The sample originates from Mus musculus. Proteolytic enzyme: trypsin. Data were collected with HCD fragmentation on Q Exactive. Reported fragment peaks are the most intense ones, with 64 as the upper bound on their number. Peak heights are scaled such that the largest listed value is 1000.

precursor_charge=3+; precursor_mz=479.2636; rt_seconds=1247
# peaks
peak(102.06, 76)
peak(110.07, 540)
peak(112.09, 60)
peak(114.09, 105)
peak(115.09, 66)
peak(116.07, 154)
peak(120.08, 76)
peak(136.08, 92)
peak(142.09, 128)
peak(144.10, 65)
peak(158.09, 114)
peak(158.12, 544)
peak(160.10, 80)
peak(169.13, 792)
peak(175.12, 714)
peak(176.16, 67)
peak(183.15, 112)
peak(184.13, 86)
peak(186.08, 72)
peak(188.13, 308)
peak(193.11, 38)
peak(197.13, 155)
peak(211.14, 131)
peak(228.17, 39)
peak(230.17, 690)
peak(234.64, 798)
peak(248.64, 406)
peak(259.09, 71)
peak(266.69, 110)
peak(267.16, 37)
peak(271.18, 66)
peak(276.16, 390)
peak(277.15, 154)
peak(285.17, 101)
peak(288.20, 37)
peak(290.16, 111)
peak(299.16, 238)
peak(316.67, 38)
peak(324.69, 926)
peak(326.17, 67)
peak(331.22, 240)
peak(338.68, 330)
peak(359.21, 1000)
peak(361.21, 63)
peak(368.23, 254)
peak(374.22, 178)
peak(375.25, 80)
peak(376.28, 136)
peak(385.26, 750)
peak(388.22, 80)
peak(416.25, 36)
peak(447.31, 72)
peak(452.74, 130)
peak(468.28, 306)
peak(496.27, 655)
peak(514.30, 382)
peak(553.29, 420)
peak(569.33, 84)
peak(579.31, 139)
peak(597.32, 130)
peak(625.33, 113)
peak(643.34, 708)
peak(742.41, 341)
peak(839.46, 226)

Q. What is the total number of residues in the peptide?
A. 10 residues long.

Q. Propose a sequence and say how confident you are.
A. [TMT6plex]-EHTPVEEPLR, probability 99%

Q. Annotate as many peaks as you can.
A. [(102.06, "imm(E)"), (110.07, "imm(H)"), (112.09, "imm(R-NH3)"), (158.09, "y(1)-NH3"), (169.13, "int PV-CO"), (175.12, "y(1)"), (183.15, "int PL-CO"), (197.13, "int PV"), (211.14, "int PL"), (230.17, "tag ion"), (248.64, "b(2)++"), (259.09, "int EE"), (271.18, "y(2)-NH3"), (288.20, "y(2)"), (290.16, "b(3)-H2O++"), (299.16, "b(3)++"), (326.17, "int PVE"), (331.22, "a(1)"), (338.68, "b(4)-H2O++"), (359.21, "b(1)"), (368.23, "y(3)-NH3"), (385.26, "y(3)"), (388.22, "b(5)-H2O++"), (452.74, "b(6)-H2O++"), (468.28, "a(2)"), (496.27, "b(2)"), (514.30, "y(4)"), (569.33, "a(3)"), (579.31, "b(3)-H2O"), (597.32, "b(3)"), (625.33, "y(5)-H2O"), (643.34, "y(5)"), (742.41, "y(6)"), (839.46, "y(7)")]

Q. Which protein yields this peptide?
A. Calmodulin-regulated spectrin-associated protein 1 (Camsap1, A2AHC3), residues 1200 to 1209.

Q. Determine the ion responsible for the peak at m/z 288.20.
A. m/z 288.20 is assigned as y(2), that is, the last 2 residues (LR), charge 1+.